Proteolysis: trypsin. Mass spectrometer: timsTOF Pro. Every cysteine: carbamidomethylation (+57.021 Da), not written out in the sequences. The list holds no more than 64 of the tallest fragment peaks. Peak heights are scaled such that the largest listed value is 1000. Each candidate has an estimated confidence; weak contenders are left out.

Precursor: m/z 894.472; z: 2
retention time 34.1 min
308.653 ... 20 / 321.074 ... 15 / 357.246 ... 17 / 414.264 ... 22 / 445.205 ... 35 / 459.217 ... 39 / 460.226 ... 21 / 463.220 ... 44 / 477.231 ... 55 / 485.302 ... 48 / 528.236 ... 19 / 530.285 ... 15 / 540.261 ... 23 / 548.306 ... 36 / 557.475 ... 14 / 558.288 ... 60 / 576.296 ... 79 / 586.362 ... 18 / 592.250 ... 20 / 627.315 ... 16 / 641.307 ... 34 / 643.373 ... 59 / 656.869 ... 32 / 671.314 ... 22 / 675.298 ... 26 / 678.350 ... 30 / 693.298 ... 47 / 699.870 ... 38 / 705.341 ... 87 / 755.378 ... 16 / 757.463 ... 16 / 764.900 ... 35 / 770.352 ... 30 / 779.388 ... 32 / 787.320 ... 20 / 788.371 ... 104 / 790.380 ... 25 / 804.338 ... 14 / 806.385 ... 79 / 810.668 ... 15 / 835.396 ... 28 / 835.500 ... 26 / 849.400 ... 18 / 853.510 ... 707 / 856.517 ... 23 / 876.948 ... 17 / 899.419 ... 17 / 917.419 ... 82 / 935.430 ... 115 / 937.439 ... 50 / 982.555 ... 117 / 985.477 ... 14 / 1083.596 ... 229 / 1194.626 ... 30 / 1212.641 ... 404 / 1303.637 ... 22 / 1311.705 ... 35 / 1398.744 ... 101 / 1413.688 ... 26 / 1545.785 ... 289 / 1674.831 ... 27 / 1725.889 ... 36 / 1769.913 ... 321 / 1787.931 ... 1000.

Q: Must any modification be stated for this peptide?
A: No, nothing to report.

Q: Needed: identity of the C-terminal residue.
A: That is lysine (K).

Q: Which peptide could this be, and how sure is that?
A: IEFSVETEPLGTAGPLK
Assignment confidence: very high
Lower-ranked matches: -

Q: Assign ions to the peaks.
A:
y3 +PLK: 357.246
y4 +G: 414.264
y5 +A: 485.302
y6 +T: 586.362
y7 +G: 643.373
y9 +PL: 853.510
y10 +E: 982.555
y11 +T: 1083.596
y12 +E: 1212.641
y13 +V: 1311.705
y14 +S: 1398.744
y14^2+: 699.870
y15 +F: 1545.785
y16 +E: 1674.831
b4: 477.231
b5 +V: 576.296
b6 +E: 705.341
b7 +T: 806.385
b8 +E: 935.430
b12: 1303.637
y9-H2O: 835.500
y12-H2O: 1194.626
y15-NH3^2+: 764.900
b4-H2O: 459.217
b5-H2O: 558.288
b7-H2O: 788.371
b8-H2O: 917.419
b14-H2O: 1413.688
a5: 548.306
precursor: 1787.931